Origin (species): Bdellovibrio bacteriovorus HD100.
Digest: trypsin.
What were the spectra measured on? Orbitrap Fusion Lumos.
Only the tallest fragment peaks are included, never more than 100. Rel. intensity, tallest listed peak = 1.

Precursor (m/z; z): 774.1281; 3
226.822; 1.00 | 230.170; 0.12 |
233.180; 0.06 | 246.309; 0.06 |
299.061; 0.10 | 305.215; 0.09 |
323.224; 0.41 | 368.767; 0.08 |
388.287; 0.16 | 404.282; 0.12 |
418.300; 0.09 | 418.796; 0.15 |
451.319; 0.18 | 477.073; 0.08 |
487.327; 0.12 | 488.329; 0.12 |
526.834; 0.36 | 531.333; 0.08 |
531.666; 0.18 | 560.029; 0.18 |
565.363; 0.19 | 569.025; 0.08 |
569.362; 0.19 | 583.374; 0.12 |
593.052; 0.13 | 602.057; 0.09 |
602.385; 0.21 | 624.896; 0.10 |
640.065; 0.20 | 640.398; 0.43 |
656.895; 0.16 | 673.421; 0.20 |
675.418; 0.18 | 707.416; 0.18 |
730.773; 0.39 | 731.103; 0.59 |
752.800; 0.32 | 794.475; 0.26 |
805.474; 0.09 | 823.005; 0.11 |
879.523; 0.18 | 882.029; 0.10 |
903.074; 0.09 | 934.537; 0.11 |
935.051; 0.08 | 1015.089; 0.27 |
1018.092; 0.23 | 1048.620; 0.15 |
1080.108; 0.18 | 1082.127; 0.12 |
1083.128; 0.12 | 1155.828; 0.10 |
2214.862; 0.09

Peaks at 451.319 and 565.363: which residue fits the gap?
The match is asparagine (N): gap 114.044, residue mass 114.043.

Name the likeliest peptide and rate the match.
#1 (tmtpro)-K(tmtpro)VTDLM(ox)TLTQNK(tmtpro) [99%]

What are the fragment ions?
305.215 (intact tag), 418.796 (b2++), 451.319 (y1), 526.834 (b4++), 565.363 (y2), 583.374 (b5++), 656.895 (b6++), 707.416 (b7++), 752.800 (precursor-CH4SO+++), 794.475 (y4), 805.474 (b9-H2O++)